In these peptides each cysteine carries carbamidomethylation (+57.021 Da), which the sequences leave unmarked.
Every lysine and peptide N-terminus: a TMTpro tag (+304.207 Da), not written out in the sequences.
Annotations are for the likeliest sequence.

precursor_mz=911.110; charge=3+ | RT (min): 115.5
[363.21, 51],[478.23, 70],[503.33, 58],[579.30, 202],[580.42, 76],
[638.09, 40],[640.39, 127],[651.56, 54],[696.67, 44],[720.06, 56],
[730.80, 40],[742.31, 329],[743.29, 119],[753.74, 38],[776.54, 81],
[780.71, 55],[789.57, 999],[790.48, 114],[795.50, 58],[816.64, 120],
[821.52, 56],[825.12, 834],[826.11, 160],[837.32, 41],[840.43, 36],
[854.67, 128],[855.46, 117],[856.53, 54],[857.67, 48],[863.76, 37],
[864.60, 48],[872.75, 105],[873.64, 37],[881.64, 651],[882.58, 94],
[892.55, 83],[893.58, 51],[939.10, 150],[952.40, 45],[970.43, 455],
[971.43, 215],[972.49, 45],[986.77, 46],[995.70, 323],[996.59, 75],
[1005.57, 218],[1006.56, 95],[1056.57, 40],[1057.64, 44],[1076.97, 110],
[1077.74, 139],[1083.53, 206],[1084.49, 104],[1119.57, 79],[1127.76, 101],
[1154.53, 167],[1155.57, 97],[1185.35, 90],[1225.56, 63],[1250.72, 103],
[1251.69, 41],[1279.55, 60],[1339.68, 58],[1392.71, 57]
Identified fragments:
- 363.21: y3
- 478.23: y4
- 579.30: y5
- 742.31: y6
- 855.46: y7
- 970.43: y8
- 1083.53: y9
- 1154.53: y10
- 1225.56: y11
- 1339.68: y12
- 821.52: b4
- 892.55: b5
- 1005.57: b6
- 1119.57: b7
- 1279.55: b8
- 640.39: b8^2
- 1392.71: b9
- 789.57: b11^2
- 825.12: b12^2
- 881.64: b13^2
- 939.10: b14^2
- 995.70: b15^2
- 1076.97: b16^2
- 1127.76: b17^2
- 1185.35: b18^2
- 1250.72: b19^2
- 837.32: y7-H2O
- 952.40: y8-H2O
- 872.75: b13-H2O^2
- 580.42: y5 isotope
- 743.29: y6 isotope
- 856.53: y7 isotope
- 893.58: b5 isotope
- 971.43: y8 isotope
- 1006.56: b6 isotope
- 1084.49: y9 isotope
- 1155.57: y10 isotope
Match: NWSEAINCLNAAIDIYTDMGR, probability 0.99
PTMs: only the fixed ones
Share of listed intensity explained: 79%
Neutral mass: 2730.308 Da

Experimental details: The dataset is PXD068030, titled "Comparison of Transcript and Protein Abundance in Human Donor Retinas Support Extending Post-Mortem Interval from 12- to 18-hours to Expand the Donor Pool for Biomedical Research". This one is from Homo sapiens. The sample: material: retina (macular punch inferior to fovea); mixed in multiplex: post-mortem interval 12 h and 18 h, 7 donors; fraction: high pH fraction 32% acetonitrile. Proteolysis was carried out with trypsin. How were the spectra acquired? On Orbitrap Eclipse, using CID. The fragment scans are low resolution (about ±0.5 m/z).